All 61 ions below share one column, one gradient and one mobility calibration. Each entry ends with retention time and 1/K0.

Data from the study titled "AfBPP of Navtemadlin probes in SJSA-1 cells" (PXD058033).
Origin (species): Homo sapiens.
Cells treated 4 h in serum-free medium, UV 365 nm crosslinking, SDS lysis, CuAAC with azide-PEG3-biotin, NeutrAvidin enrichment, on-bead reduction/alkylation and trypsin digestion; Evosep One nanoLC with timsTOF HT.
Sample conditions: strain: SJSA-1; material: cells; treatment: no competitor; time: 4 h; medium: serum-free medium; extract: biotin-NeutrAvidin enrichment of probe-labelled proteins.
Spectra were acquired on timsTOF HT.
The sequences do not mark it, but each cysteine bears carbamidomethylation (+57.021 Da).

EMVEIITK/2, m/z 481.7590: 9.0 min, 1/K0 0.852
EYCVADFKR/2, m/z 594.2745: 7.3 min, 1/K0 0.948
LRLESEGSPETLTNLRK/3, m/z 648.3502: 9.1 min, 1/K0 0.986
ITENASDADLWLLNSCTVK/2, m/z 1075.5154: 16.8 min, 1/K0 1.227
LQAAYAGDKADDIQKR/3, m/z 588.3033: 5.0 min, 1/K0 0.912
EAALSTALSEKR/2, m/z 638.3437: 7.1 min, 1/K0 1.002
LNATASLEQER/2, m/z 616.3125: 7.0 min, 1/K0 0.961
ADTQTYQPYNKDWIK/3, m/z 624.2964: 9.1 min, 1/K0 0.882
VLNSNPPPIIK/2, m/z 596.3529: 8.2 min, 1/K0 0.993
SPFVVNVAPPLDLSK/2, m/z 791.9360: 17.6 min, 1/K0 1.079
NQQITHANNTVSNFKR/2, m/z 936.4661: 5.0 min, 1/K0 1.158
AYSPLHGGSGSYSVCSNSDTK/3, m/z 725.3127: 7.1 min, 1/K0 0.927
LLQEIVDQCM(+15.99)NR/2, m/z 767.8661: 9.4 min, 1/K0 1.069
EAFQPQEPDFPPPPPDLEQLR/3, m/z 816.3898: 17.2 min, 1/K0 0.956
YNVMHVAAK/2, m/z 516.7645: 5.8 min, 1/K0 0.912
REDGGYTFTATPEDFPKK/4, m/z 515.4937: 9.1 min, 1/K0 0.896
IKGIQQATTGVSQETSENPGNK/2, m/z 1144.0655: 6.8 min, 1/K0 1.262
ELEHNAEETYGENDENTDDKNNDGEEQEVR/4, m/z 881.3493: 5.4 min, 1/K0 0.989
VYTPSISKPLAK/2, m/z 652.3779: 7.8 min, 1/K0 1.014
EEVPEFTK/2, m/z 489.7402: 7.5 min, 1/K0 0.885
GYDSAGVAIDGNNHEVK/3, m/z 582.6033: 6.7 min, 1/K0 0.901
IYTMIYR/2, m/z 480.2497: 9.3 min, 1/K0 0.878
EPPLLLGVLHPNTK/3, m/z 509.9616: 16.1 min, 1/K0 0.862
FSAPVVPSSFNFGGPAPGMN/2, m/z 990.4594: 20.0 min, 1/K0 1.167
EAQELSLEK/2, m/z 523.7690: 6.8 min, 1/K0 0.890
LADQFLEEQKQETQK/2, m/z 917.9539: 7.8 min, 1/K0 1.200
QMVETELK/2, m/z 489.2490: 6.7 min, 1/K0 0.887
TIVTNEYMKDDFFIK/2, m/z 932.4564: 15.0 min, 1/K0 1.250
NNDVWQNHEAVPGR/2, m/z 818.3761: 7.1 min, 1/K0 1.060
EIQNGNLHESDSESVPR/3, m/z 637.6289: 5.5 min, 1/K0 0.916
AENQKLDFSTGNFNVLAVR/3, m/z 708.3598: 15.6 min, 1/K0 0.903
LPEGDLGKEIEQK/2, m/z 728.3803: 7.9 min, 1/K0 1.103
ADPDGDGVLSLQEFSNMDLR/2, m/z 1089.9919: 18.7 min, 1/K0 1.235
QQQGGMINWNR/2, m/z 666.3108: 8.1 min, 1/K0 0.985
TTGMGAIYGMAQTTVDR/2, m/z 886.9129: 20.4 min, 1/K0 1.166
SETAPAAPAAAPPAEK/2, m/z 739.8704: 5.3 min, 1/K0 0.991
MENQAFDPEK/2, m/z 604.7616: 6.3 min, 1/K0 0.919
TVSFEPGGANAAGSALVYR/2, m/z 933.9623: 12.9 min, 1/K0 1.155
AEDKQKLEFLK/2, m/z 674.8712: 7.6 min, 1/K0 1.040
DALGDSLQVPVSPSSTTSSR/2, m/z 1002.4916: 12.5 min, 1/K0 1.209
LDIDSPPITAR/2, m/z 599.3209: 9.4 min, 1/K0 0.939
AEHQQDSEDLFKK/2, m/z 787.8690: 5.1 min, 1/K0 1.047
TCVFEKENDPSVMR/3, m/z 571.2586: 7.7 min, 1/K0 0.891
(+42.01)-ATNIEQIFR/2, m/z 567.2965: 18.2 min, 1/K0 0.931
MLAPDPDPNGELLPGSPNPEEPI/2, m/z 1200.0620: 18.0 min, 1/K0 1.252
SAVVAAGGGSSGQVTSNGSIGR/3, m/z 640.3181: 6.5 min, 1/K0 0.953
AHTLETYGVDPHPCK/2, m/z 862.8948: 6.6 min, 1/K0 1.145
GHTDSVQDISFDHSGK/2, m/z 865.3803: 6.8 min, 1/K0 1.093
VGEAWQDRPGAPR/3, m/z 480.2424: 6.3 min, 1/K0 0.862
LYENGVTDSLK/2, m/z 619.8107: 8.0 min, 1/K0 1.013
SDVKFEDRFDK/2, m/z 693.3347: 6.9 min, 1/K0 0.999
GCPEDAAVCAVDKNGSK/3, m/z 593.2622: 6.2 min, 1/K0 0.910
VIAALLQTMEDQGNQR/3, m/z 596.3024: 16.0 min, 1/K0 0.888
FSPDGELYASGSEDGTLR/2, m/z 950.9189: 11.1 min, 1/K0 1.135
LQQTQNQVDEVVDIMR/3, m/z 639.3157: 15.0 min, 1/K0 0.914
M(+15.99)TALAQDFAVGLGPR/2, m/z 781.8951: 14.8 min, 1/K0 1.069
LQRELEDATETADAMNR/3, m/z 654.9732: 7.8 min, 1/K0 0.971
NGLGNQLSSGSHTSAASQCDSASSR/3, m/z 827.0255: 5.3 min, 1/K0 0.961
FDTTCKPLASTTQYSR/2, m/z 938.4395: 7.5 min, 1/K0 1.177
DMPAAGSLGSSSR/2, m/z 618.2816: 6.7 min, 1/K0 0.946
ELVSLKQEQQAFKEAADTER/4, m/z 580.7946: 11.6 min, 1/K0 0.909